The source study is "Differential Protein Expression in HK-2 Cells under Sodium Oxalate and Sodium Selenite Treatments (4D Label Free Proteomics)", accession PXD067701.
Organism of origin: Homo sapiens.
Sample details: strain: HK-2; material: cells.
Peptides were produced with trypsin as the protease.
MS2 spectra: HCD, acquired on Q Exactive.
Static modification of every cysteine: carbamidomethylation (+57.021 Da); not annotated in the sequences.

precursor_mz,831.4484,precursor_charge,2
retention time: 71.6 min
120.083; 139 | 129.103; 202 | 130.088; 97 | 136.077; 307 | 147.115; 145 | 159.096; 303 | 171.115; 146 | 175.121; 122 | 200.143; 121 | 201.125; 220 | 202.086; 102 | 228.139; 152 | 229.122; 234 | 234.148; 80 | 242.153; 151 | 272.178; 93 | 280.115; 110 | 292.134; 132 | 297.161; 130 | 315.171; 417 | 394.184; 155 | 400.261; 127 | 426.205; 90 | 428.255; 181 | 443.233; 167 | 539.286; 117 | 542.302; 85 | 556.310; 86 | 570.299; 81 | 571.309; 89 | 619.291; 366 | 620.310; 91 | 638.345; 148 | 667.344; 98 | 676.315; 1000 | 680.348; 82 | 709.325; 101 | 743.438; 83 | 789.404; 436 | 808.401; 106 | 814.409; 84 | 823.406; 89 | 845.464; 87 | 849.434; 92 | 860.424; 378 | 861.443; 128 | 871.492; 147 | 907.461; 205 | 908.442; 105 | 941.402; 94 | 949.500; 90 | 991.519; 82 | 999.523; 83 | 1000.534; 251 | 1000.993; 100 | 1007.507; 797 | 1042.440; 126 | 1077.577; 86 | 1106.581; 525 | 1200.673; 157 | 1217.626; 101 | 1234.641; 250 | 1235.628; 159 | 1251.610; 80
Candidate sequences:
1. ISNLQVFAIGPQCSK 99%
Chemical formula: C73H120N20O22S | Calculated mass: 1660.8607 Da | Precursor error: +13.0 ppm | Bond coverage: 11 of 14 | Species: Homo sapiens | Precursor neutral mass: 1660.882 Da | Residues the ladder does not order: I1-S2, F7-A8, P11-Q12
Annotation:
* 120.083 = imm. F
* 129.103 = y1-H2O
* 130.088 = y1-NH3
* 147.115 = y1
* 171.115 = IG internal
* 200.143 = NL-CO internal
* 201.125 = b2
* 202.086 = SN internal
* 228.139 = NL internal
* 234.148 = y2
* 242.153 = LQ internal
* 297.161 = b3-H2O
* 315.171 = b3
* 394.184 = y3
* 400.261 = a4
* 428.255 = b4
* 443.233 = SNLQ internal
* 539.286 = b5-NH3
* 556.310 = b5
* 619.291 = y5
* 676.315 = y6
* 789.404 = y7
* 1007.507 = y9
* 1106.581 = y10
* 1217.626 = y11-NH3
* 1234.641 = y11